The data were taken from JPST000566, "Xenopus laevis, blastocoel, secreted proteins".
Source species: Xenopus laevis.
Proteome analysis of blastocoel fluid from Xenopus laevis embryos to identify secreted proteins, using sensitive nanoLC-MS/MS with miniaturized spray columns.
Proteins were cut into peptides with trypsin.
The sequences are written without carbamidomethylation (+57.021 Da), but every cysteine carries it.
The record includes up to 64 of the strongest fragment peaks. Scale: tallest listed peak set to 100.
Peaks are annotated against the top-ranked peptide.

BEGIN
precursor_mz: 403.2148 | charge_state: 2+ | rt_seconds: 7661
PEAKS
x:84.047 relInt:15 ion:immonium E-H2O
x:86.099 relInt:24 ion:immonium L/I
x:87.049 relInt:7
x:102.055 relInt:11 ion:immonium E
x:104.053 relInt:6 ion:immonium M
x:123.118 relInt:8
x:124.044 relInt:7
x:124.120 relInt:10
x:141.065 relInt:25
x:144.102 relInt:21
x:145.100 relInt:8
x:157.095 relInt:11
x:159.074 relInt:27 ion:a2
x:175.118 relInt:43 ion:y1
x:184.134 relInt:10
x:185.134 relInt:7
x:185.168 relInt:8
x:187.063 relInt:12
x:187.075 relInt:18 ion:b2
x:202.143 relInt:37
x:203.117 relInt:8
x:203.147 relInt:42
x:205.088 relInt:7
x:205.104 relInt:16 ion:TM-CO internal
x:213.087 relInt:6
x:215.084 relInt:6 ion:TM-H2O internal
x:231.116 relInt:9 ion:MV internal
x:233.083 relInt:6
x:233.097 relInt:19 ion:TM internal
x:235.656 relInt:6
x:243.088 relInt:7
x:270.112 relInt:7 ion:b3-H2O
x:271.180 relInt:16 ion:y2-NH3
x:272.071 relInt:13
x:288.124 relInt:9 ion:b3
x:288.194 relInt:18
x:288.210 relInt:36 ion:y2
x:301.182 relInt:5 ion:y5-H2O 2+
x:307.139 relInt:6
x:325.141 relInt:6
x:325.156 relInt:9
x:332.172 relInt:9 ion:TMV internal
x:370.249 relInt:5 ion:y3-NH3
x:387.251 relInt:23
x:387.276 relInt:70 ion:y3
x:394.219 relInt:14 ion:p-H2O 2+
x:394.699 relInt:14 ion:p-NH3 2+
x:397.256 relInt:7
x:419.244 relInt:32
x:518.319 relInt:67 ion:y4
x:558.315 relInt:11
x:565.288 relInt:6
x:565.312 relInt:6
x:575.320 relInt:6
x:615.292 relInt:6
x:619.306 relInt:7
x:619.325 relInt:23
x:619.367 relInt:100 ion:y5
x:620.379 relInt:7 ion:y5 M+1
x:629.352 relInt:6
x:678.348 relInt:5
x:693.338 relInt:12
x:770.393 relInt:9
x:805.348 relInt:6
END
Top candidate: GETMVLR
Posterior probability: 0.90
Modified residues: none
Calculated monoisotopic mass: 804.4164 Da
Matched intensity: 54%
Backbone bonds with an ion: 5 of 6
Stretches of unproven order: G1-E2